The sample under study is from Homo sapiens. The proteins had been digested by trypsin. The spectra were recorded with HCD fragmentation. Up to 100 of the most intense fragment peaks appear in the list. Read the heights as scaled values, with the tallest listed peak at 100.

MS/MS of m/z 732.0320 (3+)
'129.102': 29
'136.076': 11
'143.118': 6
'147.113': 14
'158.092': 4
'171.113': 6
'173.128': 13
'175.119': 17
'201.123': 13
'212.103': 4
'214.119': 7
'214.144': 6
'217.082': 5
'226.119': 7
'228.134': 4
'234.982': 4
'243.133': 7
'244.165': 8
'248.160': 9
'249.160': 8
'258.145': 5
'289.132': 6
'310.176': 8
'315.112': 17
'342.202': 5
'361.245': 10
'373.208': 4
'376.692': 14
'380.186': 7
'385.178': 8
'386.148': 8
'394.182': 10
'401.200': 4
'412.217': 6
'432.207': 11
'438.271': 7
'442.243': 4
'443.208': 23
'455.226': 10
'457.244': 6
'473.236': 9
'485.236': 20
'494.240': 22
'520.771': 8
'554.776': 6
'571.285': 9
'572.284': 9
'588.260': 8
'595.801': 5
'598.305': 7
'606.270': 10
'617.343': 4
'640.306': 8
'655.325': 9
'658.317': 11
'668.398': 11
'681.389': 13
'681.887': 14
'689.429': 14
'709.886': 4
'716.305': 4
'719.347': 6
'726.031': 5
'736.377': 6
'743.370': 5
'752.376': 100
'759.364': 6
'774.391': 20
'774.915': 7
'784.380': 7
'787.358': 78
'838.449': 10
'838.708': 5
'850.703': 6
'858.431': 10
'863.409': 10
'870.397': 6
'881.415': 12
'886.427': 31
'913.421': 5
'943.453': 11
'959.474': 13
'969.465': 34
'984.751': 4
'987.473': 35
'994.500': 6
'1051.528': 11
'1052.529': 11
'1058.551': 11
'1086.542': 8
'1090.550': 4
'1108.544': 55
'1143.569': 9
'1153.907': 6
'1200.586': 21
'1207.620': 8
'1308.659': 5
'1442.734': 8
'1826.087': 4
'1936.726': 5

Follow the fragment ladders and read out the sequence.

Precursor neutral mass is 2193.074 Da (m/z 732.0320, charge state 3+).

The y ladder begins at 19.018 (water plus a proton) and is read from the C-terminus:
y1 147.113: +128.095 = K
y2 310.176: +163.063 = Y
y3 438.271: +128.095 = K
y4 598.305: +160.034 = C(+57.02)
y5 655.325: +57.020 = G
y6 752.376: +97.051 = P
y7 881.415: +129.039 = E
y8 994.500: +113.085 = L/I
y9 1051.528: +57.028 = G
y10 1108.544: +57.016 = G
y11 1207.620: +99.076 = V
y12 1308.659: +101.039 = T
Between the last y ion and the whole peptide (MH+): 885.42 = an open gap

From a start of one proton (1.007), the b ions read from the N-terminal end:
b 442.243: +441.236 = an open gap
b 571.285: +129.042 = E
b 658.317: +87.032 = S
b 787.358: +129.041 = E
b 886.427: +99.069 = V
b 987.473: +101.046 = T
b 1086.542: +99.069 = V
b 1143.569: +57.027 = G
b 1200.586: +57.017 = G

These singly charged ions give only part of the sequence: {441.236}ESEVTVGGLEPGC[Carbamidomethyl]KYK. Each L may be isoleucine.

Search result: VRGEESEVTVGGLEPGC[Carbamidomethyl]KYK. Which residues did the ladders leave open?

Gap 441.236 -> VRGE (441.234)
Peptide mass: 2193.074 Da (calculated).

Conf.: 99%
Annotated peaks: 147.113 -> y1 +K | 310.176 -> y2 +Y | 438.271 -> y3 +K | 598.305 -> y4 +C[Carbamidomethyl] | 655.325 -> y5 +G | 752.376 -> y6 +P | 376.692 -> y6^2 | 881.415 -> y7 +E | 994.500 -> y8 +L | 1051.528 -> y9 +G | 1108.544 -> y10 +G | 554.776 -> y10^2 | 1207.620 -> y11 +V | 1308.659 -> y12 +T | 442.243 -> b4 | 571.285 -> b5 +E | 658.317 -> b6 +S | 787.358 -> b7 +E | 394.182 -> b7^2 | 886.427 -> b8 +V | 987.473 -> b9 +T | 494.240 -> b9^2 | 1086.542 -> b10 +V | 1143.569 -> b11 +G | 572.284 -> b11^2 | 1200.586 -> b12 +G | 129.102 -> y1-H2O | 863.409 -> y7-H2O | 432.207 -> y7-H2O^2 | 1090.550 -> y10-H2O | 595.801 -> y11-NH3^2 | 640.306 -> b6-H2O | 385.178 -> b7-H2O^2 | 969.465 -> b9-H2O | 485.236 -> b9-H2O^2 | 870.397 -> b17-NH3^2 | 759.364 -> a7 | 858.431 -> a8 | 959.474 -> a9 | 1058.551 -> a10 | 726.031 -> p-H2O^3 | 143.118 -> internal GL-CO | 171.113 -> internal GL | 173.128 -> internal VT-CO | 201.123 -> internal VT | 214.119 -> internal VGG | 217.082 -> internal ES | 228.134 -> internal GGL | 243.133 -> internal LE | 258.145 -> internal TVG | 289.132 -> internal C[Carbamidomethyl]K | 315.112 -> internal PGC[Carbamidomethyl] | 443.208 -> internal PGC[Carbamidomethyl]K | 606.270 -> internal PGC[Carbamidomethyl]KY | 136.076 -> imm. Y | 1052.529 -> y9 M+1